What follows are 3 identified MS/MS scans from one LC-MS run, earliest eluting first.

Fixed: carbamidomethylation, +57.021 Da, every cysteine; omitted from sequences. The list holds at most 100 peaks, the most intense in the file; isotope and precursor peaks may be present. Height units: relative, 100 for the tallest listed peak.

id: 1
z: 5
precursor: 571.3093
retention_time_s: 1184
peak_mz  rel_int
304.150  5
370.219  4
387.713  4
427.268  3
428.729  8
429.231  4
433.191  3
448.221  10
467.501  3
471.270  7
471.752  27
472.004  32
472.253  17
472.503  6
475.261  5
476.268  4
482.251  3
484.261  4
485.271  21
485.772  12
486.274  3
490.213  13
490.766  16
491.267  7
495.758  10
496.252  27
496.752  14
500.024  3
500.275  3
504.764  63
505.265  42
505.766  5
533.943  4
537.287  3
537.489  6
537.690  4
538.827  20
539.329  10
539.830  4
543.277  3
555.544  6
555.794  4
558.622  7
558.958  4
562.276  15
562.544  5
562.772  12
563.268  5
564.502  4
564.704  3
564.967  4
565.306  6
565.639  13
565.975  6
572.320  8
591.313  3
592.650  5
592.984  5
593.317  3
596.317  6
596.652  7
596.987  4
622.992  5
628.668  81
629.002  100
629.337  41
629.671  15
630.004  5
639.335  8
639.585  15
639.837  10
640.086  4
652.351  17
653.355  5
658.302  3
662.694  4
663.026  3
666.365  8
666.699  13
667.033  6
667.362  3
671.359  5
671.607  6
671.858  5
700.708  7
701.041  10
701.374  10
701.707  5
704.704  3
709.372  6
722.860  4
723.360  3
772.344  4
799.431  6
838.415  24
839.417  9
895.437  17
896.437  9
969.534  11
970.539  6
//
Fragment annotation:
475.261 y5
387.713 y8++
722.860 y15++
558.622 y17+++
596.317 y18+++
628.668 y19+++
666.365 y20+++
704.704 y21+++
537.287 y27^5
427.268 b5
428.729 b9++
969.534 b10
485.271 b10++
429.231 b9++ M+1
485.772 b10++ M+1
486.274 b10++ M+2
537.489 y27^5 M+1
537.690 y27^5 M+2
558.958 y17+++ M+1
596.652 y18+++ M+1
596.987 y18+++ M+2
629.002 y19+++ M+1
629.337 y19+++ M+2
629.671 y19+++ M+3
666.699 y20+++ M+1
667.033 y20+++ M+2
667.362 y20+++ M+3
723.360 y15++ M+1
970.539 b10 M+1
Peptide: GLKGAKDADLPITKGPQTTGENGKGGSVR [90%]
PTMs: none
Explained intensity: 37%

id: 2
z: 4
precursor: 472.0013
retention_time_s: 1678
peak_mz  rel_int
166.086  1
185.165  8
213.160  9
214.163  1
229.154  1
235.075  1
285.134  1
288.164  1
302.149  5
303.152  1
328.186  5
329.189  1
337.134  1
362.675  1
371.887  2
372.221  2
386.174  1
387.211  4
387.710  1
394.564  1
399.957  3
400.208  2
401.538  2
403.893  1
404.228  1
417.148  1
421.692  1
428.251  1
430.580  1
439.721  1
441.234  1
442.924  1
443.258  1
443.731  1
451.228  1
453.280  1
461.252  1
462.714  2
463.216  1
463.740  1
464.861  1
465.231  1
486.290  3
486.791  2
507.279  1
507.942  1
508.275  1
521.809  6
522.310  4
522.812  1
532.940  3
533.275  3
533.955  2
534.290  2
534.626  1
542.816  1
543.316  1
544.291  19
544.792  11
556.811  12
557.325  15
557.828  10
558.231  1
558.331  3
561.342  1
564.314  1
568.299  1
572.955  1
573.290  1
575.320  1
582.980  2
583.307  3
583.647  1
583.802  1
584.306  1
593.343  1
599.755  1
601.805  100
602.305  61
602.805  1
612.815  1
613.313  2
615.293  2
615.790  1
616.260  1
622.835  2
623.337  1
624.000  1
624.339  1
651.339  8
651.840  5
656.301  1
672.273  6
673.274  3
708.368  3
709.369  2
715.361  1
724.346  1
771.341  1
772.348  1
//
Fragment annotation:
486.290 y9++
521.809 y10++
557.325 y11++
371.887 y11+++
442.924 y13+++
533.955 y16+++
582.980 y17+++
285.134 b2
558.231 b5
672.273 b6
771.341 b7
386.174 b7++
421.692 b8++
372.221 y11+++ M+1
443.258 y13+++ M+1
486.791 y9++ M+1
522.310 y10++ M+1
522.812 y10++ M+2
534.290 y16+++ M+1
534.626 y16+++ M+2
557.828 y11++ M+1
558.331 y11++ M+2
673.274 b6 M+1
772.348 b7 M+1
Peptide: HFSADNVAAGKEAARRAL with an M+1 precursor [90%]
PTMs: none
Explained intensity: 18%

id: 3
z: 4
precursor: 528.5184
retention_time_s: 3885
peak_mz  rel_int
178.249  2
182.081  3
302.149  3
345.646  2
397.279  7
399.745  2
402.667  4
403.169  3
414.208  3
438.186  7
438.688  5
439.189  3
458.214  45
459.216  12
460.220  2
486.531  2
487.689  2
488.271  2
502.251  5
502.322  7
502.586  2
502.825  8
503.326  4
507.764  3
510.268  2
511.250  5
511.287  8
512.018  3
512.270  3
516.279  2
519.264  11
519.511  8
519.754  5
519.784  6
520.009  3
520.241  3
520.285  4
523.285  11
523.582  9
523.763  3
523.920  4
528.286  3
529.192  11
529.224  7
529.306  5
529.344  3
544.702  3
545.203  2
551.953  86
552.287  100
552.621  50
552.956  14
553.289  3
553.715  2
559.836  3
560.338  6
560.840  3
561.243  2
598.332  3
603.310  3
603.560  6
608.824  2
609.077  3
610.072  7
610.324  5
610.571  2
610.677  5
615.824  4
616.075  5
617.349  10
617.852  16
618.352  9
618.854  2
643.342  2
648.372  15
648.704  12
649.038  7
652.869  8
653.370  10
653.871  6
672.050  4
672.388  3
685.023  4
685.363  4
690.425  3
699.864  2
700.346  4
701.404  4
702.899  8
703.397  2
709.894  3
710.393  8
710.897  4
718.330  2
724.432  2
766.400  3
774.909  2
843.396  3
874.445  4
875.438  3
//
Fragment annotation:
502.322 y8++
559.836 y9++
617.349 y10++
652.869 y11++
709.894 y12++
414.208 b3
561.243 b4
345.646 b5++
402.667 b6++
438.186 b7++
544.702 b9-NH3++
403.169 b6++ M+1
438.688 b7++ M+1
439.189 b7++ M+2
502.825 y8++ M+1
503.326 y8++ M+2
545.203 b9-NH3++ M+1
560.338 y9++ M+1
560.840 y9++ M+2
617.852 y10++ M+1
618.352 y10++ M+2
618.854 y10++ M+3
653.370 y11++ M+1
653.871 y11++ M+2
710.393 y12++ M+1
710.897 y12++ M+2
Peptide: RQEM[+15.9949]ENADDIRLSVRLF with an M+3 precursor [90%]
PTMs: oxidation on M4
Explained intensity: 19%

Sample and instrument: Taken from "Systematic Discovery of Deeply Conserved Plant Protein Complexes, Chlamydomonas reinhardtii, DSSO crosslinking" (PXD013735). Source species: Chlamydomonas reinhardtii. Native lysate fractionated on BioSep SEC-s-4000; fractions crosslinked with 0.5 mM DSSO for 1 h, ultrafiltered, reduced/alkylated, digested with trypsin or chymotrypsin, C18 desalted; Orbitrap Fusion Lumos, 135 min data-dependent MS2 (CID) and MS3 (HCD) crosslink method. Experimental condition: run type: fraction series; strain: UTEX 90; material: whole-cell native extract; treatment: DSSO crosslinking (0.5 mM, 1 hour); extract: size exclusion chromatography fraction of native extract; fraction: SEC fraction 19. Enzyme: chymotrypsin. Fragmentation by CID; spectra measured on Orbitrap Fusion Lumos.